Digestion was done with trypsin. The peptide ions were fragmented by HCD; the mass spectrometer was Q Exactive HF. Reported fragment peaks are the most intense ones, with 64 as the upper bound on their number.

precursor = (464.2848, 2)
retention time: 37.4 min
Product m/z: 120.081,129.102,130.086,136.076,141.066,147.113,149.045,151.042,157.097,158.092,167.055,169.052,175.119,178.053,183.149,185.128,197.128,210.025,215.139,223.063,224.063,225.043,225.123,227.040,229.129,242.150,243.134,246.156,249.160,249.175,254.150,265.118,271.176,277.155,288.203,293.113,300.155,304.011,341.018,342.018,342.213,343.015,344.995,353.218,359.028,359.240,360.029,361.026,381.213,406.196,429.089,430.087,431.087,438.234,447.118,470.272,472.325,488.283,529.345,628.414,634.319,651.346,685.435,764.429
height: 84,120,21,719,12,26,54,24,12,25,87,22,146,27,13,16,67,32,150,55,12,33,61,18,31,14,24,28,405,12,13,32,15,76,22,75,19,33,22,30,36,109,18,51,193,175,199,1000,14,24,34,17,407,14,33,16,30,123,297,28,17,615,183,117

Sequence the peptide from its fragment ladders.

Neutral mass 926.555 Da (precursor m/z 464.2848, 2+).

Series: y; read from: C-terminus; start: water plus a proton (19.018):
y1 175.119: +156.101 = R
y2 288.203: +113.084 = L/I
y3 359.240: +71.037 = A
y4 472.325: +113.085 = L/I
y5 529.345: +57.020 = G
y6 628.414: +99.069 = V
y7 685.435: +57.021 = G
Step from the last y ion to MH+: 242.13 = a gap that fits E + L/I, or K + N (order open)

b series, N-terminal residue first, counted from a proton (1.007):
b2 243.134: +242.127 = a gap that fits E + L/I, or K + N (order open)
b3 300.155: +57.021 = G

Result: [242.127]GVGLALR, incomplete where a mass is shown. L is written for L/I.

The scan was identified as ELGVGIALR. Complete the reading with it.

242.127 = EL (calculated 242.127)
Whole peptide: calculated 926.555 Da, measured 926.555.

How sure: 99%
Peaks accounted for: 158.09: y1-NH3, 175.12: y1, 215.14: a2, 225.12: b2-H2O, 243.13: b2, 271.18: y2-NH3, 288.20: y2, 300.16: b3, 342.21: y3-NH3, 359.24: y3, 381.21: b4-H2O, 438.23: b5-H2O, 472.33: y4, 529.35: y5, 628.41: y6, 685.44: y7